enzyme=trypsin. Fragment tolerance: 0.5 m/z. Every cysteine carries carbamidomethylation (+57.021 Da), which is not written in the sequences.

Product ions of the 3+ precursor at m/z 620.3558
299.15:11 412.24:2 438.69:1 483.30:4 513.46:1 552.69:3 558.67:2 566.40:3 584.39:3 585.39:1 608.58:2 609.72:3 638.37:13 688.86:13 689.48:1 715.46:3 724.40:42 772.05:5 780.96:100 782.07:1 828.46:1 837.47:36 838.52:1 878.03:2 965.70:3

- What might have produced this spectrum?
  NAIIATGSR(+10.01)PIEIPNFK(+8.01) (confident)

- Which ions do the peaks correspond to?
  965.70 y8
638.37 y11(2+) +GSR(+10.01)
688.86 y12(2+) +T
724.40 y13(2+) +A
780.96 y14(2+) +I
837.47 y15(2+) +I
558.67 y15(3+)
299.15 b3 +NAI
412.24 b4 +I
584.39 b6 +AT
715.46 y13-H2O(2+)
772.05 y14-H2O(2+)
585.39 b6 isotope

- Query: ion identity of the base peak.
  Ion y14(2+) is the peak at m/z 780.96: the last 14 residues (IATGSRPIEIPNFK), charge 2+.

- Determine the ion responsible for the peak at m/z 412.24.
  m/z 412.24 is assigned as b4, that is, the first 4 residues (NAII), charge 1+.

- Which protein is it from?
  Dihydrolipoyl dehydrogenase (pdhD, P0A0E8), residues 142 to 158; number of other genes with the same peptide: 3.

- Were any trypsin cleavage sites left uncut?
  No.